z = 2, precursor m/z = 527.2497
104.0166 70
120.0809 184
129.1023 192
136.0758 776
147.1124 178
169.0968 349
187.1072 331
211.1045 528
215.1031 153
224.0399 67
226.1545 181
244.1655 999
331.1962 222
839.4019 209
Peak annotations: [(147.11, "y1 +K"), (244.17, "y2 +P"), (331.20, "y3 +S"), (839.40, "y7"), (215.10, "b2 +VD"), (129.10, "y1-H2O"), (226.15, "y2-H2O"), (187.11, "a2"), (136.08, "imm Y")]
Candidates, best first:
#1 VDYMDVSPK [0.99]
Mods: none
Chemical formula: C46H72N10O16S
Theoretical neutral mass: 1052.4848 Da
Mass error: -0.0 ppm
Backbone bonds with an ion: 4 of 8
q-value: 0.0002
Protein match: DNA-directed RNA polymerase subunit beta (rpoB, P37870)
Location: 608-616
Order not shown by the fragments: V1-D2, Y3-V6

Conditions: Material from Bacillus subtilis subsp. subtilis str. 168 was analysed. Experimental condition: strain: 168. Protease used: trypsin. Source instrument: Q Exactive.